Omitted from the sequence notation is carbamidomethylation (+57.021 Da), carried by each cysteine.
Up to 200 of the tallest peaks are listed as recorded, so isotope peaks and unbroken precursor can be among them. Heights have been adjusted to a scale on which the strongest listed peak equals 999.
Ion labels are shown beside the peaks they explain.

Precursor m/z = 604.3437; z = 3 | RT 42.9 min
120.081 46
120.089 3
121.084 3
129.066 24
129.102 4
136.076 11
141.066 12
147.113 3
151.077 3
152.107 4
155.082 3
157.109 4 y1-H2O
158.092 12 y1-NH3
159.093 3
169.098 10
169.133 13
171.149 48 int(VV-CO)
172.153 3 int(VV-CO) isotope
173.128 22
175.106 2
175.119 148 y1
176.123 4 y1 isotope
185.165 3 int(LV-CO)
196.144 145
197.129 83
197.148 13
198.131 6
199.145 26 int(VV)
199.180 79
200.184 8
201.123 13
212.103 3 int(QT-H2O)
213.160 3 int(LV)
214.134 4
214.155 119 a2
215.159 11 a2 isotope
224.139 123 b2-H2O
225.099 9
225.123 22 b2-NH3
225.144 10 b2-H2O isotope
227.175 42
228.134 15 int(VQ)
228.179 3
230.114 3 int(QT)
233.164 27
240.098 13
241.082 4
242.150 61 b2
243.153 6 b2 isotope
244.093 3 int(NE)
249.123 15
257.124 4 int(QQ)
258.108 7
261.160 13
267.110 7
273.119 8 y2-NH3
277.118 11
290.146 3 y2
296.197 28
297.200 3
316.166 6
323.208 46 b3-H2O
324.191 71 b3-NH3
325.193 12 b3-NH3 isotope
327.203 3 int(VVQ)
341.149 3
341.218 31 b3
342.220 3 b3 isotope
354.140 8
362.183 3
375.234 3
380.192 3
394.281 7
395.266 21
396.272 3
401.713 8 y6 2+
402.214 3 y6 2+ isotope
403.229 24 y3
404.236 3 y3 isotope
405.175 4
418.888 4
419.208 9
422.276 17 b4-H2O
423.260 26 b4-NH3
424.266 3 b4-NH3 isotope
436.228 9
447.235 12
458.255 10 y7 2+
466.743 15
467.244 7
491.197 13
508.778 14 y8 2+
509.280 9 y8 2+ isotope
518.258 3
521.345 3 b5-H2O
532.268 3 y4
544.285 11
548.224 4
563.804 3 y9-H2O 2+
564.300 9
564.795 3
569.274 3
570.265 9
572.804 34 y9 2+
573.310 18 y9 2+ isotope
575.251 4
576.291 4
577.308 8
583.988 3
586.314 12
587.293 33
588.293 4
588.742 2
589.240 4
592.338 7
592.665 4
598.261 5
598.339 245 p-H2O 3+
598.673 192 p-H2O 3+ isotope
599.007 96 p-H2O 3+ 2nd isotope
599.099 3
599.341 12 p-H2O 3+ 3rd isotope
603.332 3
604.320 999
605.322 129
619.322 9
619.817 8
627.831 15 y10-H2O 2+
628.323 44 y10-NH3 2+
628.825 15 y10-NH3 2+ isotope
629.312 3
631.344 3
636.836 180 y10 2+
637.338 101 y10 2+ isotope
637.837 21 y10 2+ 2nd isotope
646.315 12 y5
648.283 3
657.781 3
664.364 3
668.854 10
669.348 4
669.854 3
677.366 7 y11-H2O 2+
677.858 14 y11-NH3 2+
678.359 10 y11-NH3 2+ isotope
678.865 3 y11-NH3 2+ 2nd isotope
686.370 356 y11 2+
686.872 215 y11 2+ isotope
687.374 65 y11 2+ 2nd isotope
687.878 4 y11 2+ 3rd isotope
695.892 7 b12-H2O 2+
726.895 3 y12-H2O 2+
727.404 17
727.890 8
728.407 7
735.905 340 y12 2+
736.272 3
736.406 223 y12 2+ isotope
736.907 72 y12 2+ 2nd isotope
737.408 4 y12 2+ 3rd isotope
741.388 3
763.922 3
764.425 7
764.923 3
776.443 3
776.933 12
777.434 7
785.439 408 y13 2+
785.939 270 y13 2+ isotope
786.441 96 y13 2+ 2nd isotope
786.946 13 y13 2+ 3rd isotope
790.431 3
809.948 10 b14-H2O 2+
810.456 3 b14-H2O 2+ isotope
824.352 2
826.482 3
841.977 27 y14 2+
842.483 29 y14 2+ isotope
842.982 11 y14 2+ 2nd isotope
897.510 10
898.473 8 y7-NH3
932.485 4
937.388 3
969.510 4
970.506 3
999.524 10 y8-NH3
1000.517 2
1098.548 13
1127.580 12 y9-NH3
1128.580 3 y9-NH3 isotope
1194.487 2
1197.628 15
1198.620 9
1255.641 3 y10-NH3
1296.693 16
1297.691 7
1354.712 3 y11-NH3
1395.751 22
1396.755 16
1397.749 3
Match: QLVVVQQTLRNELDR
Posterior probability: 0.99
Theoretical neutral mass: 1810.0061 Da
Share of listed intensity explained: 64%
Bonds covered: 14 of 14
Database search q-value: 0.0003
Precursor neutral mass: 1810.009 Da
Order not fixed by the main ion series: none

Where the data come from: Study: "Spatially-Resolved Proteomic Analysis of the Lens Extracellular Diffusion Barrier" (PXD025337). Origin (species): Bos taurus. Experimental condition: material: lens cortex (laser capture microdissected). The protease used was trypsin. Run on Q Exactive Plus, fragmented with HCD.